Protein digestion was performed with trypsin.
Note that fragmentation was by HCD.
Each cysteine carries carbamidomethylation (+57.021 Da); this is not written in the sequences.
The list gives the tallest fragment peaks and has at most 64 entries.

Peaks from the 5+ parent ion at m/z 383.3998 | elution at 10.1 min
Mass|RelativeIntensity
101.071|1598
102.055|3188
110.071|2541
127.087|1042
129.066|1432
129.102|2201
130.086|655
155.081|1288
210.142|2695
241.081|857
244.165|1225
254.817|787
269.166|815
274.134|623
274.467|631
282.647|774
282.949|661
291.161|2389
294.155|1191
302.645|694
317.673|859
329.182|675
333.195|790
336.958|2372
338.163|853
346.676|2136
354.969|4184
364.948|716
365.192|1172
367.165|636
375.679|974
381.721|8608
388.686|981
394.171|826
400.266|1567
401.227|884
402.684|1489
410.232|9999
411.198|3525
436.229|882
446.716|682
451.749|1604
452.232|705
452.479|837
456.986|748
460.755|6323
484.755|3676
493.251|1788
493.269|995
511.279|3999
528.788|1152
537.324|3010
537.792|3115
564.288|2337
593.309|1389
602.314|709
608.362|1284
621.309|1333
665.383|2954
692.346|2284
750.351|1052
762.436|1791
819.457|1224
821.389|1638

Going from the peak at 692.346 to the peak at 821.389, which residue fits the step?
The distance between the peaks is 129.043, which fits the residue mass of glutamate (E), 129.043.

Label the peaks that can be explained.
244.165 y2 +PK
400.266 y3 +R
537.324 y4 +H
269.166 y4^2+
608.362 y5 +A
665.383 y6 +G
333.195 y6^2+
762.436 y7 +P
381.721 y7^2+
254.817 y7^3+
819.457 y8 +G
410.232 y8^2+
460.755 y9^2+ +T
511.279 y10^2+ +T
493.251 y14^3+
129.066 b2 +AG
365.192 b4 +VH
436.229 b5 +A
564.288 b6 +Q
282.647 b6^2+
692.346 b7 +Q
346.676 b7^2+
821.389 b8 +E
411.198 b8^2+
446.716 b9^2+ +A
129.102 y1-H2O
130.086 y1-NH3
451.749 y9-H2O^2+
537.792 y11-H2O^2+
602.314 y12-H2O^2+
274.134 b6-NH3^2+
338.163 b7-NH3^2+
402.684 b8-NH3^2+
101.071 a2
127.087 int(GP-CO)
155.081 int(GP)
294.155 int(GVH)
102.055 immonium E
110.071 immonium H

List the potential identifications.
AGVHAQQEATTGPGAHRPK
Match confidence: 0.99

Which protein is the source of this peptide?
Structure-specific endonuclease subunit SLX4 (SLX4, Q8IY92), residues 1639 to 1657.

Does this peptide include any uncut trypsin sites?
Count: 0.